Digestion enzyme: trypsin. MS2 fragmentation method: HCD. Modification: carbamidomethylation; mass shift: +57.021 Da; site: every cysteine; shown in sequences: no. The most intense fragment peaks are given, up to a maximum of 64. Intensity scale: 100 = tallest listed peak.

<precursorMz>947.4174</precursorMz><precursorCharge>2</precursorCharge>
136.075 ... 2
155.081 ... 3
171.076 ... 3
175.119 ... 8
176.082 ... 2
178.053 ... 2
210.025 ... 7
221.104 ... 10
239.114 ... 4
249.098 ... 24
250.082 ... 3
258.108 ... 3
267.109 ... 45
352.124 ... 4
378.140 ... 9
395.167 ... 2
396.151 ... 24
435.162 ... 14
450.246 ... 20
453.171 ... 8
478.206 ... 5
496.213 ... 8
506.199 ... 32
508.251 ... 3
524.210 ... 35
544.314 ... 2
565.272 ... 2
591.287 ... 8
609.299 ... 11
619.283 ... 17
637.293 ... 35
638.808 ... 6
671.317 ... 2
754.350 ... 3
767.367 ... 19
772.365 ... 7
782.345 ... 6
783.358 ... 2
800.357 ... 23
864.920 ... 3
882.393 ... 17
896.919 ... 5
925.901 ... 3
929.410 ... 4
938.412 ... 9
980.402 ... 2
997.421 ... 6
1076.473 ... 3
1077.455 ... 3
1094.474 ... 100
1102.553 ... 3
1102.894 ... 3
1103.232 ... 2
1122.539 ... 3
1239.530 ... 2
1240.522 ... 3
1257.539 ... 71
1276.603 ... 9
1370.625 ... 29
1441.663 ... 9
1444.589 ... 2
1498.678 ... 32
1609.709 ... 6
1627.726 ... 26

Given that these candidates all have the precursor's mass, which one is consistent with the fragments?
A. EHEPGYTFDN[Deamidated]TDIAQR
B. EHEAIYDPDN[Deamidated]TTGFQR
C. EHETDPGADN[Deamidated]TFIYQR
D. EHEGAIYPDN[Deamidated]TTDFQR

Candidate D. Totals of matched b and y ions: 5 for A, 8 for B, 5 for C and 19 for D.

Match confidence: 99%
Interpreted peaks: immonium Y 136.075; y1 175.119; a2 239.114; b2-H2O 249.098; EGA internal 258.108; b2 267.109; b3-H2O 378.140; HEGA internal 395.167; b3 396.151; b4-H2O 435.162; y3 450.246; b4 453.171; a5 496.213; b5-H2O 506.199; b5 524.210; y4 565.272; a6 609.299; b6-H2O 619.283; b6 637.293; y6 767.367; a7 772.365; b7-H2O 782.345; b7 800.357; y7 882.393; precursor-H2O^2 938.412; y8-NH3 980.402; y8 997.421; y9-H2O 1076.473; y9-NH3 1077.455; y9 1094.474; y10-H2O 1239.530; y10-NH3 1240.522; y10 1257.539; y11 1370.625; y12 1441.663; b13 1444.589; y13 1498.678; y14-H2O 1609.709; y14 1627.726